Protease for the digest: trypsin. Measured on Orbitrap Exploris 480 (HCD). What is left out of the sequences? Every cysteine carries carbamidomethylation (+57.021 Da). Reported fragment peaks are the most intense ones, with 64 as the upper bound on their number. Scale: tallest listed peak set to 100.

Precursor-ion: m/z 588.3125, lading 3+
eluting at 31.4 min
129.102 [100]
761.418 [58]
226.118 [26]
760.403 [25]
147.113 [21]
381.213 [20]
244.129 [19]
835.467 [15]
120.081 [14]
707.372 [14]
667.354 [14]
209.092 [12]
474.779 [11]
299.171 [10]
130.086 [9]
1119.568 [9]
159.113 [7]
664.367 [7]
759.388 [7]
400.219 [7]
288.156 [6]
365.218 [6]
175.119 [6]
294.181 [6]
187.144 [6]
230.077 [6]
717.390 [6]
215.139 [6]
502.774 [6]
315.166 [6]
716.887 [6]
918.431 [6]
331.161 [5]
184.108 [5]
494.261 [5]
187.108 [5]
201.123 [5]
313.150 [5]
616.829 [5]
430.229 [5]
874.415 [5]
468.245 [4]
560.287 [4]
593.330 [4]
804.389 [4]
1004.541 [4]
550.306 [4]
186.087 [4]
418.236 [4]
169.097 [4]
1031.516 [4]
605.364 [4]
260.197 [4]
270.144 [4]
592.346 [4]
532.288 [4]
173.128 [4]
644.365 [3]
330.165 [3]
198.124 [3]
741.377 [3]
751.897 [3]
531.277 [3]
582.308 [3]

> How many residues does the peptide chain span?
The peptide is 16 residues long.

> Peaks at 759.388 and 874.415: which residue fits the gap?
The distance between the peaks is 115.027, which fits the residue mass of aspartate (D), 115.027.

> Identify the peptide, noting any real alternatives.
DKSVTIDDKPAIDAFK (prob. 99%)

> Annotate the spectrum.
120.081 = imm(F), 129.102 = y1-H2O+, 130.086 = y1-NH3+, 147.113 = y1+, 159.113 = internal-SV-CO, 169.097 = internal-PA, 173.128 = internal-VT-CO, 187.108 = internal-SV, 187.144 = internal-TI-CO, 201.123 = internal-VT, 215.139 = internal-TI, 226.118 = b2-H2O+, 244.129 = b2+, 270.144 = internal-SVT-H2O, 288.156 = internal-SVT, 294.181 = y2+, 313.150 = b3-H2O+, 330.165 = internal-TID, 331.161 = b3+, 365.218 = y3+, 381.213 = y7++, 430.229 = b4+, 468.245 = internal-PAIDA, 494.261 = y9-NH3++, 502.774 = y9++, 531.277 = b5+, 560.287 = y10++, 582.308 = parent-H2O+++, 593.330 = y5+, 616.829 = y11++, 644.365 = b6+, 664.367 = y6+, 667.354 = y12++, 716.887 = y13++, 717.390 = y13++ 13C, 741.377 = b7-H2O+, 751.897 = y14-NH3++, 759.388 = b7+, 760.403 = y14++, 761.418 = y7+, 874.415 = b8+, 1004.541 = y9+, 1119.568 = y10+

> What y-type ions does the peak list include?
y1, y2, y3, y5, y6, y7, y9, y10, y11, y12, y13 and y14.

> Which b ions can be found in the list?
b2, b3, b4, b5, b6, b7 and b8.

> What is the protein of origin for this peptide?
Sugar ABC transporter substrate-binding protein (C0Q92_24155, A0A8G1ZPC1, Streptomyces albidoflavus), residues 223 to 238 (shared; other genes: 1).

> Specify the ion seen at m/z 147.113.
Ion y1+ is the peak at m/z 147.113: the last residue (K), charge 1+.